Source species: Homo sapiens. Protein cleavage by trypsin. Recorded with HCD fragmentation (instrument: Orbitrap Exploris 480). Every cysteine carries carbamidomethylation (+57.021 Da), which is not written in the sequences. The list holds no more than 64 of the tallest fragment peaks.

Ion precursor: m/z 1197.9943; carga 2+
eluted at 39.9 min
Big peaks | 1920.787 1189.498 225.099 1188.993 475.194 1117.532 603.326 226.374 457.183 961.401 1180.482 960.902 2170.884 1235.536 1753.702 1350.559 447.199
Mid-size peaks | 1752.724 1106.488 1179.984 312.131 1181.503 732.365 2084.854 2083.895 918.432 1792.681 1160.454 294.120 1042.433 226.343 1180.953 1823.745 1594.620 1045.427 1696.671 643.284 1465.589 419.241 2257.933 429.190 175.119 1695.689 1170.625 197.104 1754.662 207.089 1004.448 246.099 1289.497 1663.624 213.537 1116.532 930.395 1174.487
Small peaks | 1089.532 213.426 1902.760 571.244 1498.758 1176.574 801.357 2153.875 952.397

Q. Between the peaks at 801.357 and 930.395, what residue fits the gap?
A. Gap of 129.038 observed, consistent with residue mass 129.043 for glutamate (E).

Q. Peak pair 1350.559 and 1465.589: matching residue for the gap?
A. They sit 115.030 apart, and that matches aspartate (D) (residue mass 115.027).

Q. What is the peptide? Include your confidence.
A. {"HSSYPAGTEDDEGMGEEPSPFR": "99%"}

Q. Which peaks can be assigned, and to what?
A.
175.119: y1
419.241: y3
603.326: y5
732.365: y6
918.432: y8
1106.488: y10
1235.536: y11
1350.559: y12
1465.589: y13
1594.620: y14
1695.689: y15
1752.724: y16
1823.745: y17
1920.787: y18
960.902: y18^2
1042.433: y19^2
2170.884: y20
2257.933: y21
225.099: b2
312.131: b3
475.194: b4
643.284: b6
801.357: b8
930.395: b9
1045.427: b10
1160.454: b11
1289.497: b12
1663.624: b16
1792.681: b17
1902.760: y18-H2O
952.397: y18-NH3^2
2153.875: y20-NH3
207.089: b2-H2O
294.120: b3-H2O
457.183: b4-H2O
197.104: a2
447.199: a4
1188.993: p-H2O^2
1189.498: p-NH3^2
961.401: y18^2 M+1

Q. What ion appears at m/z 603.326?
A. m/z 603.326 is assigned as y5, that is, the last 5 residues (PSPFR), charge 1+.

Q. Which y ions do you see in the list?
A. y1, y3, y5, y6, y8, y10, y11, y12, y13, y14, y15, y16, y17, y18, y19, y20 and y21.